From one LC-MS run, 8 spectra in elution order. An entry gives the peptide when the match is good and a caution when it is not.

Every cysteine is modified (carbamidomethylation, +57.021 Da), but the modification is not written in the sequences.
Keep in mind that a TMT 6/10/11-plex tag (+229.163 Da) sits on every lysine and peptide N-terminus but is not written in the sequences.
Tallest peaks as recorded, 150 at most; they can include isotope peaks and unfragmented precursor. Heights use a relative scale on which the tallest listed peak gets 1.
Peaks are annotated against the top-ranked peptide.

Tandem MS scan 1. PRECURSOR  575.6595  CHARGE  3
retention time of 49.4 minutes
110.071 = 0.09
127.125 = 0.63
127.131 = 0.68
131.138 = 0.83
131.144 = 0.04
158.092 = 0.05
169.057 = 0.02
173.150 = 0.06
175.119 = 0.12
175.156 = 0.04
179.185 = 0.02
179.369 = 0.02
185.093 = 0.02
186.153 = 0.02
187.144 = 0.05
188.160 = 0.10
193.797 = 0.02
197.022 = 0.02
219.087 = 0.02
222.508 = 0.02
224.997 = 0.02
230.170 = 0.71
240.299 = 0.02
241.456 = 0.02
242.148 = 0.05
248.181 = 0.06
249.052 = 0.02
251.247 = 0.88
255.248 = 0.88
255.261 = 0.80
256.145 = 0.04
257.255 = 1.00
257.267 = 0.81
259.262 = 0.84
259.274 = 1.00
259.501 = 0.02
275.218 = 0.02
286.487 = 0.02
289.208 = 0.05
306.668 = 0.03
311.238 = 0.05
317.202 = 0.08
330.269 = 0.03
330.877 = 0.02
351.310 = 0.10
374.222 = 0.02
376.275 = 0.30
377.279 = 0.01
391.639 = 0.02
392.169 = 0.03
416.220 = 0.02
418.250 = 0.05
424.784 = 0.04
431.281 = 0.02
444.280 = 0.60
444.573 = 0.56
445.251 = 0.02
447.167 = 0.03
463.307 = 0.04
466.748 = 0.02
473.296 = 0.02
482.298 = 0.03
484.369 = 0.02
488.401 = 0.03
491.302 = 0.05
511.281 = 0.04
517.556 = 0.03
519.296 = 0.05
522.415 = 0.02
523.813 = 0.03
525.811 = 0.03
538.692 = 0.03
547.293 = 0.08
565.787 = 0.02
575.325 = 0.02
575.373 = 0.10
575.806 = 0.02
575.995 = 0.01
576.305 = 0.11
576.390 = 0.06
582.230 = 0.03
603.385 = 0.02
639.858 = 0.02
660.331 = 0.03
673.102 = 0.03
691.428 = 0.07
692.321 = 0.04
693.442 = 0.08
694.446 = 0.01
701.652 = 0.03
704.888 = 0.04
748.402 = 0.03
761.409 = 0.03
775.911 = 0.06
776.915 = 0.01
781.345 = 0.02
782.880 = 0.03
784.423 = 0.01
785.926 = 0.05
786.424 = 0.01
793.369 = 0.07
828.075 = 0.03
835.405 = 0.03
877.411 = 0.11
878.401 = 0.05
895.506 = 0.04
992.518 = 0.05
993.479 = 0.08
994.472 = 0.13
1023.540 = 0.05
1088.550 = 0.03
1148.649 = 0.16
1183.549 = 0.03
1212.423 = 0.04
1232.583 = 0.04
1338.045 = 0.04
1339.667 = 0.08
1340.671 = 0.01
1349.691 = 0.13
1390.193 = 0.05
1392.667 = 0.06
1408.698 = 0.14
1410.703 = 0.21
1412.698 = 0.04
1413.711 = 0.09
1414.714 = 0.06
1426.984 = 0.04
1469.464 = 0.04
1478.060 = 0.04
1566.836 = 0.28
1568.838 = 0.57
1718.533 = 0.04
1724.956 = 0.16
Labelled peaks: 376.275: y(1) +K, 491.302: y(2) +D, 424.784: y(3)^2+ +K, 482.298: y(4)^2+ +D, 525.811: y(5)^2+ +S, 704.888: y(8)^2+ +TEQ, 317.202: b(1) +S, 418.250: b(2) +T, 547.293: b(3) +E, 877.411: b(6) +QSD, 1349.691: b(8) +KD, 473.296: y(2)-H2O, 289.208: a(1), 519.296: a(3), 1724.956: parent, 230.170: tag ion, 127.125: reporter, 127.131: reporter, 131.138: reporter, 131.144: reporter, 377.279: y(1) iso1
Match: STEQSDKDK (0.90)

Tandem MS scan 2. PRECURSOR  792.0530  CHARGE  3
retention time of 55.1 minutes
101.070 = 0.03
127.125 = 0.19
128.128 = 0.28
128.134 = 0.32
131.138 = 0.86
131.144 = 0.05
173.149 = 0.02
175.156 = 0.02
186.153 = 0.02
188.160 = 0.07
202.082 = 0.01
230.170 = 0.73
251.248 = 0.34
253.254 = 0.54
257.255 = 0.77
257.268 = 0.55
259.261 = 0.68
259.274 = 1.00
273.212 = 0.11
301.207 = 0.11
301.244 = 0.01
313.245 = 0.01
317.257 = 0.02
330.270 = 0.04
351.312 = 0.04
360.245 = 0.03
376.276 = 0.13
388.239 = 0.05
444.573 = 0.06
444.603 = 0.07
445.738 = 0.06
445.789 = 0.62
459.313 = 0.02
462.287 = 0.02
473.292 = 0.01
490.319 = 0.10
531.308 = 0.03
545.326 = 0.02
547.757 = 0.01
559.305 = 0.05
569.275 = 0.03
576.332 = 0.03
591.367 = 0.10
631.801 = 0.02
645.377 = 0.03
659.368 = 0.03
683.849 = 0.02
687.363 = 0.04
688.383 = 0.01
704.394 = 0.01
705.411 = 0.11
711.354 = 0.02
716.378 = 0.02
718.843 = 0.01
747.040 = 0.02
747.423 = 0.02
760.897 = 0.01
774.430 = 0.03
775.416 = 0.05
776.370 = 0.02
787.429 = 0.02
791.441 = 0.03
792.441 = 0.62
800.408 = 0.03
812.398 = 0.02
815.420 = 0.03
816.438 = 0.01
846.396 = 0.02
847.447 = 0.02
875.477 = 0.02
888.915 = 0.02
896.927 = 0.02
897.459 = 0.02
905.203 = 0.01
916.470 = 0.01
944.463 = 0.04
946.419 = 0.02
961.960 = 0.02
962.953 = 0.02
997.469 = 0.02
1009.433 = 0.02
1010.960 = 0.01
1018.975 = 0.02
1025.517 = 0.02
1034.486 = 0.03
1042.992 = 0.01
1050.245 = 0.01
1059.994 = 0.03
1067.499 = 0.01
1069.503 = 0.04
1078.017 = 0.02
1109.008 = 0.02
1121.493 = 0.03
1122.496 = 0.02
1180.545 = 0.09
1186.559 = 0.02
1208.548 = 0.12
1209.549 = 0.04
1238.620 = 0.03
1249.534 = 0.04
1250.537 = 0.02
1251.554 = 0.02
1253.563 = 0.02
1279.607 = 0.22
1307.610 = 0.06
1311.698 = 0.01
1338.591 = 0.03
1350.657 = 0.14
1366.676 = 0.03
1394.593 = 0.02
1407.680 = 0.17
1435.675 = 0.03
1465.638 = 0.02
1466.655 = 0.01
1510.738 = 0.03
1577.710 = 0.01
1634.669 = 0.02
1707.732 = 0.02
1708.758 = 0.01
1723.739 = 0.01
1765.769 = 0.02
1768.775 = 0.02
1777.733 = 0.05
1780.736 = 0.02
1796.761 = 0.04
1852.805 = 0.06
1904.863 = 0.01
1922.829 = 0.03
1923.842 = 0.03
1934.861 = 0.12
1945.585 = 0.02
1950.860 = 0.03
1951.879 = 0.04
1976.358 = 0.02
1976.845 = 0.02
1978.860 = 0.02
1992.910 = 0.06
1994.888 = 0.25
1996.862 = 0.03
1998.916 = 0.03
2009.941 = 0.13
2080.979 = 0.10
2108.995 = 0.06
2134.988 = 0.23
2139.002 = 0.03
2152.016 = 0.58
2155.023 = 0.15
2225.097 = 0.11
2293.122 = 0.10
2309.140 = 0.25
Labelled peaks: nothing assigned
Match: no reliable match

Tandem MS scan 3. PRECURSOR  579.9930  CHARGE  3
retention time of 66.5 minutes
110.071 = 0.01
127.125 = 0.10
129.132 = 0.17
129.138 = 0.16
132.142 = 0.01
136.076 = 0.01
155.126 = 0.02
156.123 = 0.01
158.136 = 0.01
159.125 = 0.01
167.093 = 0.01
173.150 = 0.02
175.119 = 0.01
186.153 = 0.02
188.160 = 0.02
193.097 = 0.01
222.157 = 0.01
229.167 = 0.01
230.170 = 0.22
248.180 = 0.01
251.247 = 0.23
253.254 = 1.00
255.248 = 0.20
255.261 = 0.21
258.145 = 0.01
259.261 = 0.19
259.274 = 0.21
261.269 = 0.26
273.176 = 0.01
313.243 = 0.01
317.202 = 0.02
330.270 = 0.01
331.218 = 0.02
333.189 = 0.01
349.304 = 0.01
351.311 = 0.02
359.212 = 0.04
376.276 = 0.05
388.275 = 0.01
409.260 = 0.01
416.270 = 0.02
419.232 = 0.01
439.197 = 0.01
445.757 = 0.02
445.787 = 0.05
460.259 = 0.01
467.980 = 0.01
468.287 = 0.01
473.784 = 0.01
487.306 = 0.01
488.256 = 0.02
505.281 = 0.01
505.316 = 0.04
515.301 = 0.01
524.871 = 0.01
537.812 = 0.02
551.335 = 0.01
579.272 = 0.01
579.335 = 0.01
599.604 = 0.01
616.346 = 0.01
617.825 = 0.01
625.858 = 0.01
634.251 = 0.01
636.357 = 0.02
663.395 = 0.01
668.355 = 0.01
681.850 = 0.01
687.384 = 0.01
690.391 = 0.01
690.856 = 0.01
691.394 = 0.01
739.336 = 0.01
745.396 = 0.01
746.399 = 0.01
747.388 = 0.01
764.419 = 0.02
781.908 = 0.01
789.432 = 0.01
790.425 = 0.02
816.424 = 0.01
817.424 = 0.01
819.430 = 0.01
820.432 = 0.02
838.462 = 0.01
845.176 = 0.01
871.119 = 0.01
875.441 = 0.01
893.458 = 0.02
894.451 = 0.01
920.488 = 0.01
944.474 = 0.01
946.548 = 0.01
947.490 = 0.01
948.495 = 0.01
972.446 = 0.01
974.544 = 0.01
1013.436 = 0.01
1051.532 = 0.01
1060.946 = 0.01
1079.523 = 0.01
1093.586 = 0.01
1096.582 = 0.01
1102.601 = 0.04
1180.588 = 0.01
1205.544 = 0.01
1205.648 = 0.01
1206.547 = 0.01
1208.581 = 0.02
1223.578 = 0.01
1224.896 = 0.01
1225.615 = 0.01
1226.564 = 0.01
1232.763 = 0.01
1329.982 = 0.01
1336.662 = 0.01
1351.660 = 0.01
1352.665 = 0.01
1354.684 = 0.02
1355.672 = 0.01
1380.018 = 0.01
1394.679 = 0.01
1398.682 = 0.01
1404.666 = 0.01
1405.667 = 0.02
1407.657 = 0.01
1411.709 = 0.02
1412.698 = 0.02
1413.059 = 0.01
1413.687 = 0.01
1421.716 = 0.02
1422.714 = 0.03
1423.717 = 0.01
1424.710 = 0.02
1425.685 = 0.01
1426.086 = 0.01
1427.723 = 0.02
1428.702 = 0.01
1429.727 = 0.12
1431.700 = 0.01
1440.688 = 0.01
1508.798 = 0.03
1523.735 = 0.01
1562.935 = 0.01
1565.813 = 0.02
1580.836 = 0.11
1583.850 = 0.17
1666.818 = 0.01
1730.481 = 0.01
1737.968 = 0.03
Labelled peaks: 376.276: y(1) +K, 505.316: y(2) +E, 636.357: y(3) +M, 764.419: y(4) +Q, 893.458: y(5) +E, 625.858: y(6)^2+ +K, 690.391: y(7)^2+ +E, 359.212: b(1) +E, 488.256: b(2) +E, 974.544: b(4) +KE, 1102.601: b(5) +Q, 681.850: b(7)^2+ +ME, 487.306: y(2)-H2O, 747.388: y(4)-NH3, 875.441: y(5)-H2O, 331.218: a(1), 460.259: a(2), 1737.968: parent, 230.170: tag ion, 127.125: reporter, 129.132: reporter, 129.138: reporter
Match: EEKEQMEK (0.90)

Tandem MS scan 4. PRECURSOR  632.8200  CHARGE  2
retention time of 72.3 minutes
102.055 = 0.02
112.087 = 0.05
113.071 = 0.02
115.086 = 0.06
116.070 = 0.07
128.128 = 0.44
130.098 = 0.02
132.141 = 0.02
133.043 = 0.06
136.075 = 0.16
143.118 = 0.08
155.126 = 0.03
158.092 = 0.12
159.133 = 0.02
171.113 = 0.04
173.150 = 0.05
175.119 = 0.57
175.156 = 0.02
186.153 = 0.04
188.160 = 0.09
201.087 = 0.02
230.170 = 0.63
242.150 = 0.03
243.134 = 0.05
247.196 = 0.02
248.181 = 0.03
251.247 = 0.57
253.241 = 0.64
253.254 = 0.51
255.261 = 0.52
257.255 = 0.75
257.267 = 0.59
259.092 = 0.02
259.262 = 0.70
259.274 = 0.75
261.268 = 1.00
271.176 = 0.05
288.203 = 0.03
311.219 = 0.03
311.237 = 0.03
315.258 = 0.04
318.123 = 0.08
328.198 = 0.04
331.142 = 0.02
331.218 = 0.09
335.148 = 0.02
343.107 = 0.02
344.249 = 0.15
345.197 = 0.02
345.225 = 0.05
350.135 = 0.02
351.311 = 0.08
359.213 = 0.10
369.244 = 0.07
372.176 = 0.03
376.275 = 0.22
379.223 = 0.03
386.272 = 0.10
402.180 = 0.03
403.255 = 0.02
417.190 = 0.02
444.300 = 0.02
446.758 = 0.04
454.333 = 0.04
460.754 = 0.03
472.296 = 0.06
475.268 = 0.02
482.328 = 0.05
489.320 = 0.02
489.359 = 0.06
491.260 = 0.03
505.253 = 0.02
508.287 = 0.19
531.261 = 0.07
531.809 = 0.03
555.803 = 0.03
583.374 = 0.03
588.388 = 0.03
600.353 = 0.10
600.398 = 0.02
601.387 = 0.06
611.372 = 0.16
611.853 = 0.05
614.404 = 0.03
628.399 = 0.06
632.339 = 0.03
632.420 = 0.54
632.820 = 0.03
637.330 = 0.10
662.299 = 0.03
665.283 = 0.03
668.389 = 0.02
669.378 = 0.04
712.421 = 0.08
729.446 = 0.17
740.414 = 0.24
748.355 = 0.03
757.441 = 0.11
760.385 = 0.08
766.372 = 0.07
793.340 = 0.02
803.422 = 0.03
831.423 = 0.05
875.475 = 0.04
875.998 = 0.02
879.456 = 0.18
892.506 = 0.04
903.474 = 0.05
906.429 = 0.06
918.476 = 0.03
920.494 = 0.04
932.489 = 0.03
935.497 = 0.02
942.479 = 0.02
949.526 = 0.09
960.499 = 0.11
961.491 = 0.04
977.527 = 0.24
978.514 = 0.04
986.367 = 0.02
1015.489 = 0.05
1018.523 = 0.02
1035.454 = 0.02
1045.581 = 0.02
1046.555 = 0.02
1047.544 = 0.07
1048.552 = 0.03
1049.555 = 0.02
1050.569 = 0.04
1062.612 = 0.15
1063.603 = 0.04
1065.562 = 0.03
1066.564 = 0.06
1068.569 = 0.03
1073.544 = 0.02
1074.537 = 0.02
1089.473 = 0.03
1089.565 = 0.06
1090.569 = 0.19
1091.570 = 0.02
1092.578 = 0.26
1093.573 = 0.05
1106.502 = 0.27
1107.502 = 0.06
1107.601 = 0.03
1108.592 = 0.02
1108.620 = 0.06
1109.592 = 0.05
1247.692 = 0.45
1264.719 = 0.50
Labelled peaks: nothing assigned
Match: no peptide assigned
Some peaks fit a peptide that may have been co-isolated: RIEEYGIR/2 at m/z 632.86, with 175.119: y(1), 288.203: y(2), 345.225: y(3), 508.287: y(4), 628.399: b(3), 637.330: y(5), 757.441: b(4), 766.372: y(6), 879.456: y(7), 977.527: b(6)

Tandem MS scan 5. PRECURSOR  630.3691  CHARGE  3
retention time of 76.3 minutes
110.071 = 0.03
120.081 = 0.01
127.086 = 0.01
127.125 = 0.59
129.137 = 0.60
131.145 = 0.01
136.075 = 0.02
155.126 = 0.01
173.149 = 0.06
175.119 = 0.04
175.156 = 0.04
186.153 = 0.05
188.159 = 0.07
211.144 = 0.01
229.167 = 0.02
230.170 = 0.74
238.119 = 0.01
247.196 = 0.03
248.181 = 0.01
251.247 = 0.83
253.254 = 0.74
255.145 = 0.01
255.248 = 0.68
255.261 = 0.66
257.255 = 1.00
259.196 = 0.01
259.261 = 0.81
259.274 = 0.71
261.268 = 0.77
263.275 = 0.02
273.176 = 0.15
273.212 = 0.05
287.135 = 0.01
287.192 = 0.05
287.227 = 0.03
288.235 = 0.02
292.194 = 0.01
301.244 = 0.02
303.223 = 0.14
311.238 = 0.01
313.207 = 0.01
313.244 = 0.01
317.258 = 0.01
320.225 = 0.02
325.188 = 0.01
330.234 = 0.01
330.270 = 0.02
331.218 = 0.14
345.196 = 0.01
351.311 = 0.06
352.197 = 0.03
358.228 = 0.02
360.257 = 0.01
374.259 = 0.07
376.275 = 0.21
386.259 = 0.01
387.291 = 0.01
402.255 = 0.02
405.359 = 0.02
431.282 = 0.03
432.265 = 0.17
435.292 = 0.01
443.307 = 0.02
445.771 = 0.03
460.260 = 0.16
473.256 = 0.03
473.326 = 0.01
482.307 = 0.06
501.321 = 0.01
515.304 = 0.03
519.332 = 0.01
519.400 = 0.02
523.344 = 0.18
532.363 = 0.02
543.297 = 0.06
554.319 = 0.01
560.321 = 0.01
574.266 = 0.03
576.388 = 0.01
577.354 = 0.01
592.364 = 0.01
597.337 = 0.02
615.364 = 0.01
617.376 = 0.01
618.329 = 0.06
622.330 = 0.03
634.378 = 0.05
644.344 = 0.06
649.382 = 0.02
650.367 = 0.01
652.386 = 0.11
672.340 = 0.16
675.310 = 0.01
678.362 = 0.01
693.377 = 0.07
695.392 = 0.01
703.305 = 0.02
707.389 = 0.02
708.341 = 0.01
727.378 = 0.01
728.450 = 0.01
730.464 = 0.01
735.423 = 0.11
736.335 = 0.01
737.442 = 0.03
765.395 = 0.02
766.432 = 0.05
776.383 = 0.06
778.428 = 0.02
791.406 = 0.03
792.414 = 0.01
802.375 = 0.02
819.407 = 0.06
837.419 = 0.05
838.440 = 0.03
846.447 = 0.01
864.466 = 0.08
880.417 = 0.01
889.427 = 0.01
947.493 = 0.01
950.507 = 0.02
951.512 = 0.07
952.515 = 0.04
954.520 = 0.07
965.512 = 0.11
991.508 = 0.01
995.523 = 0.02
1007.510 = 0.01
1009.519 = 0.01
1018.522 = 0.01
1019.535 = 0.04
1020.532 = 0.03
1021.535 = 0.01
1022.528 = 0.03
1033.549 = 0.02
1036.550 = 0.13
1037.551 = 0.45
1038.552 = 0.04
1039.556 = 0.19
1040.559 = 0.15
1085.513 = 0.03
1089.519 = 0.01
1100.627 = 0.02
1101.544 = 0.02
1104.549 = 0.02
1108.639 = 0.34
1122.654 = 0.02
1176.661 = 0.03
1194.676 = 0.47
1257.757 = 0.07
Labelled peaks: nothing assigned
Match: unknown

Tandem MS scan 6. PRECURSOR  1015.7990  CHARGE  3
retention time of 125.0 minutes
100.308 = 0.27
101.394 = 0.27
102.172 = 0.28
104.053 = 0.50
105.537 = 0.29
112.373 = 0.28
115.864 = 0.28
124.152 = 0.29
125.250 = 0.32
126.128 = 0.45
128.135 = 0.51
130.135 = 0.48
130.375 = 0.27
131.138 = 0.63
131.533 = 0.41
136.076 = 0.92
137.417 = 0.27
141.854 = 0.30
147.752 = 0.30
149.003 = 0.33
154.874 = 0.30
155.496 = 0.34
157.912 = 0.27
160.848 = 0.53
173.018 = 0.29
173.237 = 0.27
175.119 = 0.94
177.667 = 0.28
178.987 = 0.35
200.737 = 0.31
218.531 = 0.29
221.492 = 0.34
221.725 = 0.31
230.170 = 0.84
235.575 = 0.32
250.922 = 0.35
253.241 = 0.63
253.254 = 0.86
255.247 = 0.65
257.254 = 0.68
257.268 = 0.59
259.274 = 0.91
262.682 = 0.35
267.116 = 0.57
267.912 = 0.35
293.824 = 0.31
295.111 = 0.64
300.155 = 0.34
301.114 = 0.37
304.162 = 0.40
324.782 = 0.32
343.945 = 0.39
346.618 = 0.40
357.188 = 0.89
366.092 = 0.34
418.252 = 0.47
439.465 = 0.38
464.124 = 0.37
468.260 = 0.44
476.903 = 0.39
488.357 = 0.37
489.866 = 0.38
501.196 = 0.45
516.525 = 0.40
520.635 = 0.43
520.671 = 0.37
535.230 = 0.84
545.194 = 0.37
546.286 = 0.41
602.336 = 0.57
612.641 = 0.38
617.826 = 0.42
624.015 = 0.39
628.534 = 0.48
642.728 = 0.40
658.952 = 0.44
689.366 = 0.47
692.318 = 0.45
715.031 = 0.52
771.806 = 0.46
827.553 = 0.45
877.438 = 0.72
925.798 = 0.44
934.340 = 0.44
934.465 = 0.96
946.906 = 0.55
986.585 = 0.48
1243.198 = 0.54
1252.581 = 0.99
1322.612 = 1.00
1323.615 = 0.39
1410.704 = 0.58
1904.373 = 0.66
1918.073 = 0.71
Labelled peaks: 175.119: y(1) +R, 418.252: b(2) +ST, 602.336: b(4) +PS, 689.366: b(5) +S, 877.438: b(7) +ST, 934.465: b(8) +G, 104.053: Imm-M, 136.076: Imm-Y, 230.170: tag ion, 126.128: reporter, 128.135: reporter, 130.135: reporter, 131.138: reporter
Match: STPSSSTGPSSAATGDYYM[Oxidation]YIETSSPR (0.60) or something else (0.40)

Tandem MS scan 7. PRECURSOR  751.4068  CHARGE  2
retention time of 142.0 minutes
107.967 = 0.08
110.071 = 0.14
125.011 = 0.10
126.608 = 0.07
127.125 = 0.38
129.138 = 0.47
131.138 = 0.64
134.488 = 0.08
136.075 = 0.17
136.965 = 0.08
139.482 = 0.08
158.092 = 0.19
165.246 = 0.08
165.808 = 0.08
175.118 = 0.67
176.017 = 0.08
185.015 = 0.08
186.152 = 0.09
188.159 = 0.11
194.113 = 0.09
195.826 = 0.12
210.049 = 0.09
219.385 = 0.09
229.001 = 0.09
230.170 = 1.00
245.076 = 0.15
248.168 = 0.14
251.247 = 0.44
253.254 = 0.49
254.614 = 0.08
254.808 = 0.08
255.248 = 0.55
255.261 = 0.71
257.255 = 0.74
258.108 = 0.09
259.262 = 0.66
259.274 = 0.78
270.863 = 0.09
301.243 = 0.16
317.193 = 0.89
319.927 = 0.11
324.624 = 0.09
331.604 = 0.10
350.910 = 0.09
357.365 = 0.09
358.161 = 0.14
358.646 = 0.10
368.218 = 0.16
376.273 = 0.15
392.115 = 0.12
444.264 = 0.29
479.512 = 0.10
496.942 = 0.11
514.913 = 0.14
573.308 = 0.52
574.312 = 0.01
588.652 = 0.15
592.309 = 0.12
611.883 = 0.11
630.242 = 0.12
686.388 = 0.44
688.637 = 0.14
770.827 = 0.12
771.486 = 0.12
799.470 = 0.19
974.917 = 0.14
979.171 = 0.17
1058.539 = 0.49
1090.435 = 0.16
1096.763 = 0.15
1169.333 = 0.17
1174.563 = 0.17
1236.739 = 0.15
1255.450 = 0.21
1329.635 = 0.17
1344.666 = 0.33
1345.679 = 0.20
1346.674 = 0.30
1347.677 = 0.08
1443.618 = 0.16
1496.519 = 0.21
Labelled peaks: 175.118: y(1) +R, 317.193: y(3) +AA, 1058.539: y(10), 444.264: b(2) +VD, 573.308: b(3) +E, 686.388: b(4) +L, 799.470: b(5) +L, 158.092: y(1)-NH3, 301.243: a(1), 258.108: internal-ADA, 358.161: internal-DEL, 230.170: tag ion, 127.125: reporter, 129.138: reporter, 131.138: reporter, 574.312: b(3) iso1
Match: VDELLAEADAAR (0.65) or something else (0.35)

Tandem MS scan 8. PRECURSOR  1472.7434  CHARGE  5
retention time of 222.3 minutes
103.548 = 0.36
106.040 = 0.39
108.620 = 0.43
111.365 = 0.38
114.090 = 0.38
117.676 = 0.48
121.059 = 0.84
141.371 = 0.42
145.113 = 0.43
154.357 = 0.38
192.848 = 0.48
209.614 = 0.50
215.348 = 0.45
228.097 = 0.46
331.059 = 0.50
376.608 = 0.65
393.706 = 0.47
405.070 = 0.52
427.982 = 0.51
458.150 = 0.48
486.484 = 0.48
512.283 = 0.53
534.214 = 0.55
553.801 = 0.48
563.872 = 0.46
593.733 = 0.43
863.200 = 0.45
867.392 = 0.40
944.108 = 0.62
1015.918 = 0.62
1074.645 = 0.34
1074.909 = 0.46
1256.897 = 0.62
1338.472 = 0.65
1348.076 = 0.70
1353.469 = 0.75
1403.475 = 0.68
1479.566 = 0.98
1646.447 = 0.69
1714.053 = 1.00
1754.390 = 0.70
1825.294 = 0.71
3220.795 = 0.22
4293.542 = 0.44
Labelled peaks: nothing assigned
Match: unknown

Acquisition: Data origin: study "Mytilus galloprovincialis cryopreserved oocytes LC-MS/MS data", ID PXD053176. Sampled organism(s): Mytilus galloprovincialis. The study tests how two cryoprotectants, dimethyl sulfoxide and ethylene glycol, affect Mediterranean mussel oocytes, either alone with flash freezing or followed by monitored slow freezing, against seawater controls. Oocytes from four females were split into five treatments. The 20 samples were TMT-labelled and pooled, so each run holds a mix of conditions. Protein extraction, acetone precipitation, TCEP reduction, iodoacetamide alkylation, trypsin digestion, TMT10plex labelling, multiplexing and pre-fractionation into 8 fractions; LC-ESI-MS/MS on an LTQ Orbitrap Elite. The sample: material: oocytes; multiplexed conditions: seawater control, DMSO 1.5 M, ethylene glycol 1.5 M, each cryoprotectant with flash freezing or monitored slow freezing; fraction: 3. Digestion was done with trypsin. Instrument = LTQ Orbitrap Elite.